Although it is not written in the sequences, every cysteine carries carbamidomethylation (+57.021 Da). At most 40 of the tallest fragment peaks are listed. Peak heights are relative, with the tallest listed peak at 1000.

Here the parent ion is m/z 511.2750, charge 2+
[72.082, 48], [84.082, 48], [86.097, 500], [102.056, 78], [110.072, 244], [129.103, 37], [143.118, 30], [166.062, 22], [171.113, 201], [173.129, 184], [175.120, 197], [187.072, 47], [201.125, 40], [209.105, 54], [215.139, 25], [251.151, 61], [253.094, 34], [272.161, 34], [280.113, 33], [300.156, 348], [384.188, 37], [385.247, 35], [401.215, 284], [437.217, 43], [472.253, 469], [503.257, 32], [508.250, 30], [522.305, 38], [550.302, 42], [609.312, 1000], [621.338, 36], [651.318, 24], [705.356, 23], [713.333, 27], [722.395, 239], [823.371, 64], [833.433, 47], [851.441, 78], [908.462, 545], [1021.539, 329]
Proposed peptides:
- IGEIHAPER [99%]
Modifications: none
Molecular formula: C44H72N14O14
Theoretical neutral mass: 1020.5352 Da
Explained intensity: 88%
Bonds covered: 7 of 8
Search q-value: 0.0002
Protein's organism: Streptomyces rimosus
Observed mass: 1020.535 Da
Order not fixed by the main ion series: P7-E8
Annotated peaks: 609.312 is y5 | 908.462 is y8 | 86.097 is L/I immonium | 472.253 is y4 | 300.156 is b3 | 1021.539 is parent | 401.215 is y3 | 110.072 is H immonium | 722.395 is y6 | 171.113 is b2 | 175.120 is y1 | 851.441 is y7 | 102.056 is E immonium | 251.151 is IH internal | 209.105 is HA internal | 187.072 is GE internal | 833.433 is y7-H2O | 437.217 is GEIH internal | 550.302 is b5 | 522.305 is a5 | 384.188 is y3-NH3 | 621.338 is b6 | 272.161 is a3 | 143.118 is a2

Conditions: Source organism: Streptomyces rimosus subsp. rimosus. Recorded for this sample: material: cells. Cleavage enzyme: trypsin. What were the spectra measured on? Q Exactive HF. Where isotope peaks gave a fragment's charge, it was converted to its singly charged m/z.